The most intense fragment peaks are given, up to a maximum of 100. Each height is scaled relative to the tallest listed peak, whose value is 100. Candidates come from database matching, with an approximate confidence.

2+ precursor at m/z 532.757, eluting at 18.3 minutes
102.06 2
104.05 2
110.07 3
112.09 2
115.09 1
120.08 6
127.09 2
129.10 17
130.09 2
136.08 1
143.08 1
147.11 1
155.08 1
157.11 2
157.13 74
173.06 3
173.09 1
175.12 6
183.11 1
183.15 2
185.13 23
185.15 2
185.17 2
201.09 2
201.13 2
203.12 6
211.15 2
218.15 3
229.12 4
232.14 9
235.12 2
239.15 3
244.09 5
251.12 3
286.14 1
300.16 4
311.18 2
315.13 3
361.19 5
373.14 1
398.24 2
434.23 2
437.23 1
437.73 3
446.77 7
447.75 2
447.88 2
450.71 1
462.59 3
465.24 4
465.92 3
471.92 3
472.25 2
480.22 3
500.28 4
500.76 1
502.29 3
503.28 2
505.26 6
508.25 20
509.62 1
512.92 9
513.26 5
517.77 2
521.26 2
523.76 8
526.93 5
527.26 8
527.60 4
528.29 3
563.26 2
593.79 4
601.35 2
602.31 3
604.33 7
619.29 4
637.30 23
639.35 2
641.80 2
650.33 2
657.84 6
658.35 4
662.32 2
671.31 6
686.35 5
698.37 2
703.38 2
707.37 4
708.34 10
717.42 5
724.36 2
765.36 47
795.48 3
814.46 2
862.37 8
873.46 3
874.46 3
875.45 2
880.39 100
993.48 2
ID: ALDGAEFEGR
How sure: confident, 99%
Mods: none; Chemical formula: C45H69N13O17; Monoisotopic mass: 1063.4934 Da; Intensity explained: 60%; Bond coverage: 8 of 9; From protein: RNA-binding protein (C3Y92_04425, A0A4P6HHP0); Protein positions: 63-72; Neutral mass: 1063.499 Da
Ions assigned: 102.06 = E immonium | 112.09 = R-NH3 immonium | 120.08 = F immonium | 157.11 = y1-H2O | 157.13 = a2 | 173.06 = internal-DG | 173.09 = internal-AE-CO | 175.12 = y1 | 185.13 = b2 | 201.09 = internal-AE | 201.13 = internal-LD-CO | 229.12 = internal-LD | 232.14 = y2 | 244.09 = internal-DGA | 286.14 = internal-LDG | 300.16 = b3 | 361.19 = y3 | 373.14 = internal-DGAE | 508.25 = y4 | 619.29 = y5-H2O | 637.30 = y5 | 708.34 = y6 | 765.36 = y7 | 862.37 = y8-H2O | 880.39 = y8

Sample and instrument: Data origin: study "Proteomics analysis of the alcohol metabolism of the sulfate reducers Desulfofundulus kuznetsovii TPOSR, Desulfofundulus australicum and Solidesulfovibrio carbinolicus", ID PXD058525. The sample: material: cells; genotype: wild type; treatment: electron donor: ethanol; dose: 20 mM; medium: sulfate basal medium with cobalt and vitamin B12; time: mid-exponential phase. Peptides were produced with trypsin as the protease. Instrument: Orbitrap Exploris 480, HCD.